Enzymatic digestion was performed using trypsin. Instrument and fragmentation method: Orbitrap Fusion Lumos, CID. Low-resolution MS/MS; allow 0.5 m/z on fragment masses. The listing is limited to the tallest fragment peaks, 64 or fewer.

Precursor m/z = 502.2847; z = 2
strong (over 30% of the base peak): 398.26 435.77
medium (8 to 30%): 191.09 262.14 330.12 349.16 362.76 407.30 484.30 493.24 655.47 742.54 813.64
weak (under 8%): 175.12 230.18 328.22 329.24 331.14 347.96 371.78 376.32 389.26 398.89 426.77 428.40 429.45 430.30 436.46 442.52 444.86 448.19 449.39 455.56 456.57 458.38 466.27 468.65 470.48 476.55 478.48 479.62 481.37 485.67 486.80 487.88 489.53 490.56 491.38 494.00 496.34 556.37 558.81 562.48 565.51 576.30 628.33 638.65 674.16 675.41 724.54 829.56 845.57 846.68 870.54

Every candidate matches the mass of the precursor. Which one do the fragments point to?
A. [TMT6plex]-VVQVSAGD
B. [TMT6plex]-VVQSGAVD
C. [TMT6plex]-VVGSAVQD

Best fit: A
Matched b and y fragment ions: 13 for A, 7 for B and 8 for C.

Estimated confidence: 0.99
Assignments:
- y2, 191.09
- y3, 262.14
- y4, 349.16
- y5, 448.19
- y6, 576.30
- y7, 675.41
- b2, 428.40
- b3, 556.37
- b4, 655.47
- b5, 742.54
- b6, 813.64
- b7, 870.54
- b5-H2O, 724.54
- precursor-H2O^2, 493.24
- y5 iso1, 449.39